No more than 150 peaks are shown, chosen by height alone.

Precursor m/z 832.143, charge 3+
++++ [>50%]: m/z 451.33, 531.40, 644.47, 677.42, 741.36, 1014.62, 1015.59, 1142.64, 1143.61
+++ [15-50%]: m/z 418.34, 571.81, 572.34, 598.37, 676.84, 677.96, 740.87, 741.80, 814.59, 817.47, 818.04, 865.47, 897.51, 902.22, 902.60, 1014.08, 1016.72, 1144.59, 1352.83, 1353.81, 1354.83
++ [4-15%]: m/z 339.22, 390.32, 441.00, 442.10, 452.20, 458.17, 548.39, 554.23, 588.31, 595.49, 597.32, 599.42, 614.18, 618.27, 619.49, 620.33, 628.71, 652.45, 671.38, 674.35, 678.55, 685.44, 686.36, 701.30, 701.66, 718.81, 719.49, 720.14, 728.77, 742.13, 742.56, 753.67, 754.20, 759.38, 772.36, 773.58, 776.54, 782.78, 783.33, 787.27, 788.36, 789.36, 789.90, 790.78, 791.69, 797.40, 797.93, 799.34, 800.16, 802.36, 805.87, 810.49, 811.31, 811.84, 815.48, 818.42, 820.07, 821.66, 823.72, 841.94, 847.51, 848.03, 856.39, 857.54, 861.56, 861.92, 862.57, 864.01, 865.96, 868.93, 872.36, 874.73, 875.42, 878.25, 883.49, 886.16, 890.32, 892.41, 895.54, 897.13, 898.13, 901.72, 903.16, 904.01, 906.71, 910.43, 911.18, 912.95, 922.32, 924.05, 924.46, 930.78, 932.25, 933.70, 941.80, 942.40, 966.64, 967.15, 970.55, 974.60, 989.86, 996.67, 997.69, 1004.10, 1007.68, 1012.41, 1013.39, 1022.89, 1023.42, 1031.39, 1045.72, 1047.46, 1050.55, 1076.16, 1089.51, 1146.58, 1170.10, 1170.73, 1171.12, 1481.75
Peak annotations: 451.33 y1 +K(+304.21), 598.37 y2 +F, 685.44 y3 +S, 772.36 y4 +S, 1045.72 y6 +C(+57.02)L, 1142.64 y7 +P, 571.81 y7^2, 741.36 y10^2 +PQI, 797.93 y11^2 +L, 814.59 b5, 1014.62 b7 +SL, 1352.83 b10 +PQI, 676.84 b10^2, 883.49 b6-18, 996.67 b7-18, 452.20 y1+i, 599.42 y2+i, 815.48 b5+i, 997.69 b7-18+i, 1015.59 b7+i
Interpretation: (+304.21)-EALPVSLPQIPC(+57.02)LSSFK(+304.21) [high]
Modified residues: a TMTpro tag on the N-terminus, carbamidomethylation on C12 and a TMTpro tag on K17 | Intensity explained: 28% | Bond coverage: 9 of 16 | Organism: Homo sapiens | Neutral mass: 2493.407 Da | Order not shown by the fragments: E1-V5, P8-I10, C12-L13

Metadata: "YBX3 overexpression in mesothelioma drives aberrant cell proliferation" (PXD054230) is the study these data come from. Sample source (organism): Homo sapiens. The study examines changes in RNA-binding proteins in malignant pleural mesothelioma using orthogonal organic phase separation (OOPS). Interfaces (RNA-bound proteins) and inputs (total proteome) of three patient-derived mesothelioma cell lines and healthy primary control cells grown under standard conditions were TMT-multiplexed and analysed, with each deposited result covering all cell lines. Recorded for this sample: material: cultured cells; mixed conditions: mesothelioma patient-derived cell lines 7T, 8T, 13T and healthy primary control cells. Enzyme: trypsin. MS2 spectra: CID, acquired on Orbitrap Fusion Lumos. The fragment scans are low resolution (about ±0.5 m/z).